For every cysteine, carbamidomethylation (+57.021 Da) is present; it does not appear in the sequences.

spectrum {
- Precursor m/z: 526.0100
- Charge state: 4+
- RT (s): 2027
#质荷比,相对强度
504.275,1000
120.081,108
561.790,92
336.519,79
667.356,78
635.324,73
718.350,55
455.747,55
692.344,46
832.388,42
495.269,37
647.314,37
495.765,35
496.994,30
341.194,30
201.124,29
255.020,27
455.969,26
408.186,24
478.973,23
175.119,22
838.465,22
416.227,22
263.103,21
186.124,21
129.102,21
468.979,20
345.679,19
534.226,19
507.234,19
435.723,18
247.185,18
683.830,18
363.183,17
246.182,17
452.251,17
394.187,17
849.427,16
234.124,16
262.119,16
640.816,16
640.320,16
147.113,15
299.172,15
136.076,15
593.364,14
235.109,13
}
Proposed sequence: M(+15.99)EKELANFDPSRPGPPSGR
Estimated confidence: 99%
PTMs: oxidation on M1
Elemental formula: C89H141N27O30S
Calculated monoisotopic mass: 2100.0058 Da
Backbone bonds with an ion: 10 of 18
Source protein: Lipolysis-stimulated lipoprotein receptor (LSR, Q86X29)
Position in protein: 408-426
Neutral mass: 2100.011 Da
Stretches of unproven order: M1-E4, S11-R12, P13-P15, P16-G18
Explained peaks:
ion	m/z
y1	175.119
y4	416.227
y7	667.356
y9++	455.747
y10++	504.275
y10+++	336.519
y11++	561.790
y12++	635.324
y13++	692.344
b4	534.226
b5	647.314
b6	718.350
b7	832.388
y5-H2O	495.269
y10-NH3++	495.765
y13-NH3++	683.830
b7-NH3++	408.186
int(NF-CO)	234.124
int(FD-CO)	235.109
int(NF)	262.119
int(FD)	263.103
int(LAN)	299.172
int(PSR)	341.194
imm(F)	120.081

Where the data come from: Taxon: Homo sapiens. Method used for fragmentation: HCD.